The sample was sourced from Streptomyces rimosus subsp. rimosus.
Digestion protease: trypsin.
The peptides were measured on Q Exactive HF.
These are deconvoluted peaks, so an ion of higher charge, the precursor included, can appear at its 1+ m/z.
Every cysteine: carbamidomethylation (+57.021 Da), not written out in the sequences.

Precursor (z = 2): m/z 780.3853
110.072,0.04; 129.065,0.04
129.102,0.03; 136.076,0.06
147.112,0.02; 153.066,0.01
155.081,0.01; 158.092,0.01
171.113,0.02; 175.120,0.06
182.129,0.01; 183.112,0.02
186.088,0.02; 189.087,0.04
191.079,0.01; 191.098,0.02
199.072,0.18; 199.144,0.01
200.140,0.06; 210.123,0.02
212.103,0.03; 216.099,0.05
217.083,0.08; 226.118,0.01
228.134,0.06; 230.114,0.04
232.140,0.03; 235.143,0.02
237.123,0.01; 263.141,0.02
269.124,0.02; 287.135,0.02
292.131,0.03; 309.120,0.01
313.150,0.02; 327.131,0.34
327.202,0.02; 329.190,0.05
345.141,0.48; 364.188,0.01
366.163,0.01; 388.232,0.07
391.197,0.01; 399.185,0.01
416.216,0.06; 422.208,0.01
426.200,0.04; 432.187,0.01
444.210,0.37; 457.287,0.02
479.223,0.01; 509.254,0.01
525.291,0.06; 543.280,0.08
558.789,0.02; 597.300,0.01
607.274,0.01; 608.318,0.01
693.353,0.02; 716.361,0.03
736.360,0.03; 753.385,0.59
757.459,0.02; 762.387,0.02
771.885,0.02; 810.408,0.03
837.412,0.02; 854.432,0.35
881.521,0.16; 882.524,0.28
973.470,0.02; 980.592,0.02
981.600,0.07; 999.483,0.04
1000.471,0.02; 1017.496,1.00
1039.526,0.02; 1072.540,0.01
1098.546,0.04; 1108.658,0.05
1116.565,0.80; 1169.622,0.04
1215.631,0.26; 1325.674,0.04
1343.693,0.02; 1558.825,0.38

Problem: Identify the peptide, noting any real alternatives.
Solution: DTQVVYTPMHGVGR (very high, 99%)

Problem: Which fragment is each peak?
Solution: y9 at 1017.496, y10 at 1116.565, y7 at 753.385, b3 at 345.141, b4 at 444.210, y8 at 854.432, b3-H2O at 327.131, y11 at 1215.631, b2-H2O at 199.072, b2 at 217.083, b5 at 543.280, y4 at 388.232, y1 at 175.120, internal-QV at 228.134, y5 at 525.291, Y immonium at 136.076, internal-QV-CO at 200.140, a4 at 416.216, H immonium at 110.072, y10-H2O at 1098.546, b4-H2O at 426.200, y12-H2O at 1325.674, internal-TQ at 230.114, y9-H2O at 999.483, a2 at 189.087, y2 at 232.140, y7-NH3 at 736.360, internal-TQ-H2O at 212.103, internal-VY at 263.141, y8-NH3 at 837.412, y10++ at 558.789, internal-QVV at 327.202, internal-VY-CO at 235.143, y9-NH3 at 1000.471, y12 at 1343.693, internal-VV at 199.144, internal-VYT at 364.188, y11++ at 608.318, y9++ at 509.254, y1-NH3 at 158.092, internal-PMH at 366.163

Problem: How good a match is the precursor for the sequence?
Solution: The m/z should be 780.3854 in theory, so the error is -0.1 ppm.